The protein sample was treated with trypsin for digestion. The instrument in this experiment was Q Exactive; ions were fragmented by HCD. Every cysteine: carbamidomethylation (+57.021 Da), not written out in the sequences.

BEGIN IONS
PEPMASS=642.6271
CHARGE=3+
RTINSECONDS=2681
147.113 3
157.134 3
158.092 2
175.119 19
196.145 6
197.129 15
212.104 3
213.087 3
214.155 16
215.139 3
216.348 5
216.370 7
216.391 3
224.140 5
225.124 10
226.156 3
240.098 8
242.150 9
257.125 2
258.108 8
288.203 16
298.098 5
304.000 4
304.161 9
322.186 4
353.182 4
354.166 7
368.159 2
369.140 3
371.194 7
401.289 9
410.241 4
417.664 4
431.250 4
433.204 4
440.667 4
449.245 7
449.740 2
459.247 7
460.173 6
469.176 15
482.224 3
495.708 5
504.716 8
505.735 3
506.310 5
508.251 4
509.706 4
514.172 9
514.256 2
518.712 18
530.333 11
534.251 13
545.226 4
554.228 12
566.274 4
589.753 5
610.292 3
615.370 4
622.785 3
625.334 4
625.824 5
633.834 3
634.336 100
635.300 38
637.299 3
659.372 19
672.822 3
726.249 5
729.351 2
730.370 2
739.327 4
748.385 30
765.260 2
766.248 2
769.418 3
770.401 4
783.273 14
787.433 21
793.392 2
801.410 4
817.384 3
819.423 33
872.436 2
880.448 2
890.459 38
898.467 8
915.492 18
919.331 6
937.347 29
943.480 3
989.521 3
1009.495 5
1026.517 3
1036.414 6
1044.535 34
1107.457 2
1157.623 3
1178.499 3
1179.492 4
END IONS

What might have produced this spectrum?
- CHSEPDGPGVAALTTEER [confident, 99%]

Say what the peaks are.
[(175.12, "y1"), (304.16, "y2"), (433.20, "y3"), (534.25, "y4"), (635.30, "y5"), (748.39, "y6"), (819.42, "y7"), (890.46, "y8"), (989.52, "y9"), (298.10, "b2"), (514.17, "b4"), (726.25, "b6"), (783.27, "b7"), (440.67, "b8^2"), (937.35, "b9"), (469.18, "b9^2"), (1036.41, "b10"), (518.71, "b10^2"), (1107.46, "b11"), (554.23, "b11^2"), (1178.50, "b12"), (589.75, "b12^2"), (158.09, "y1-NH3"), (730.37, "y6-H2O"), (801.41, "y7-H2O"), (765.26, "b7-H2O"), (919.33, "b9-H2O"), (460.17, "b9-H2O^2"), (509.71, "b10-H2O^2"), (545.23, "b11-H2O^2"), (197.13, "int. LT-H2O"), (212.10, "int. GPG"), (213.09, "int. PD"), (215.14, "int. LT"), (1179.49, "b12+i")]
Further peaks fit a co-eluting peptide: QLEQQEEILR (2+, m/z 643.34): b2 242.15, y2 288.20, b3 371.19, y3 401.29, y4 530.33, y5 659.37, y6 787.43, y7 915.49, y8 1044.54, y9 1157.62